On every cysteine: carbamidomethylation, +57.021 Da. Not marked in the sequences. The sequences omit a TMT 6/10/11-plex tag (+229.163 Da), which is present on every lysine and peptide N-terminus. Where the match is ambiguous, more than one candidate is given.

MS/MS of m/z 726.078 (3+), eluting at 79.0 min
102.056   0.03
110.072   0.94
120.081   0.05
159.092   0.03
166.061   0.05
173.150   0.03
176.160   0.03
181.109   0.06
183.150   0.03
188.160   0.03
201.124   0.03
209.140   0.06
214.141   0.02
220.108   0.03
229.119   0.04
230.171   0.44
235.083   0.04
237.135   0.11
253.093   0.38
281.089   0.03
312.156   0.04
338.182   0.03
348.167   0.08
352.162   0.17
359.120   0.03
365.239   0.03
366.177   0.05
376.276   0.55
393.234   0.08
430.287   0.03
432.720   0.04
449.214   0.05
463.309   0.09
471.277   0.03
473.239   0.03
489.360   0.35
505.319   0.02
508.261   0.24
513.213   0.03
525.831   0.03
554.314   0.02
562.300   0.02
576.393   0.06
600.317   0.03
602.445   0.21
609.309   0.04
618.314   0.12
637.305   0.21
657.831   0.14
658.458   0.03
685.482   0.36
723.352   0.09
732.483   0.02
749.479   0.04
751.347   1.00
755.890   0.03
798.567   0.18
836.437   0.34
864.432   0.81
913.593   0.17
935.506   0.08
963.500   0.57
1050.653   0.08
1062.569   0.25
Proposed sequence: YDENLVVHDIM[Oxidation]LLK
Conf.: 0.99
PTMs: oxidation on M11
Elemental formula: C93[13C]8H164N20[15N]2O28S
Intensity explained: 87%
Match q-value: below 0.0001
From protein: Chymase (Cma1, P21844)
Protein positions: 102-115
Protein's organism: Mus musculus
Neutral mass: 2175.212 Da
Order taken from the database: none
Marked peaks:
102.056   0.03 (imm. E)
110.072   0.94 (imm. H)
120.081   0.05 (?)
159.092   0.03 (?)
166.061   0.05 (?)
173.150   0.03 (?)
176.160   0.03 (?)
181.109   0.06 (?)
183.150   0.03 (?)
188.160   0.03 (?)
201.124   0.03 (DI-CO internal)
209.140   0.06 (VH-CO internal)
214.141   0.02 (?)
220.108   0.03 (?)
229.119   0.04 (DI internal)
230.171   0.44 (intact tag)
235.083   0.04 (?)
237.135   0.11 (VH internal)
253.093   0.38 (HD internal)
281.089   0.03 (?)
312.156   0.04 (?)
338.182   0.03 (?)
348.167   0.08 (?)
352.162   0.17 (VHD internal)
359.120   0.03 (DEN internal)
365.239   0.03 (a1)
366.177   0.05 (HDI internal)
376.276   0.55 (y1)
393.234   0.08 (b1)
430.287   0.03 (?)
432.720   0.04 (?)
449.214   0.05 (?)
463.309   0.09 (?)
471.277   0.03 (?)
473.239   0.03 (?)
489.360   0.35 (y2)
505.319   0.02 (?)
508.261   0.24 (b2)
513.213   0.03 (HDIM[Oxidation] internal)
525.831   0.03 (?)
554.314   0.02 (?)
562.300   0.02 (?)
576.393   0.06 (?)
600.317   0.03 (b8++)
602.445   0.21 (y3)
609.309   0.04 (a3)
618.314   0.12 (?)
637.305   0.21 (b3)
657.831   0.14 (b9++)
658.458   0.03 (?)
685.482   0.36 (y4-CH4SO)
723.352   0.09 (a4)
732.483   0.02 (?)
749.479   0.04 (y4)
751.347   1.00 (b4)
755.890   0.03 (?)
798.567   0.18 (y5-CH4SO)
836.437   0.34 (a5)
864.432   0.81 (b5)
913.593   0.17 (y6-CH4SO)
935.506   0.08 (a6)
963.500   0.57 (b6)
1050.653   0.08 (y7-CH4SO)
1062.569   0.25 (b7)

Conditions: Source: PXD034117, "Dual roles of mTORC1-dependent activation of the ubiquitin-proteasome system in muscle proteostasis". Species of origin: Mus musculus. Sample conditions: material: skeletal muscle. Digestion was done with trypsin. Note that the instrument was Q Exactive HF.